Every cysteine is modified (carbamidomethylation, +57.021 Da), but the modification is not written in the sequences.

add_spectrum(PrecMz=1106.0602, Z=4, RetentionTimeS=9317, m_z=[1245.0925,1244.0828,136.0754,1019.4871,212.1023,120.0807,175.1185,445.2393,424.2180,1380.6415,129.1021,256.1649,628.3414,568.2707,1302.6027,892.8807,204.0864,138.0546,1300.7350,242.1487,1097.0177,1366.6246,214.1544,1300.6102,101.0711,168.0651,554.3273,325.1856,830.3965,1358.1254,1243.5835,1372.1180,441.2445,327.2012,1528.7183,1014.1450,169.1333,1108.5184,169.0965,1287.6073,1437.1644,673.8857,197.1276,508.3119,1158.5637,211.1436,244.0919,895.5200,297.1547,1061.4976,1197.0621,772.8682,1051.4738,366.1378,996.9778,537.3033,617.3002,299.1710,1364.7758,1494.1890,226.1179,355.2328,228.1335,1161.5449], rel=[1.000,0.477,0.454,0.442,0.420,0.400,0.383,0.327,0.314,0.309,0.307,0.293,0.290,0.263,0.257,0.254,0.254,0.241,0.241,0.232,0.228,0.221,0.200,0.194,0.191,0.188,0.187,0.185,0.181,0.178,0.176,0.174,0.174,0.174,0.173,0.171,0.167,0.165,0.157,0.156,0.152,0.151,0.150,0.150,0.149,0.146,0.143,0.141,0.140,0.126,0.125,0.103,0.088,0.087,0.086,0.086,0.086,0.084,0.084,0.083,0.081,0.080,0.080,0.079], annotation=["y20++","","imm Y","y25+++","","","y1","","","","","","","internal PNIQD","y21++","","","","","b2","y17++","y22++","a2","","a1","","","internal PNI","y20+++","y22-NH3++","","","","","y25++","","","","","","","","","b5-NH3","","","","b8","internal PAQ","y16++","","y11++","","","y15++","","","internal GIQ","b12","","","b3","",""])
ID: QILLGIQELLNEPNIQDPAQAEAYTIYCQNRVEYEKR picked at isotope +1
Confidence in the match: probable
Source protein: SUMO-conjugating enzyme UBC9 (UBE2I, P63279)
Location: 111-147
Protein's organism: Homo sapiens
Precursor neutral mass: 4420.212 Da (M+1 peak)

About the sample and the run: In terms of species, the sample is from Homo sapiens. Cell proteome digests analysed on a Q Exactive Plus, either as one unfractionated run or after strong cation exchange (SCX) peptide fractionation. The sample was digested using trypsin. Fragmentation | HCD.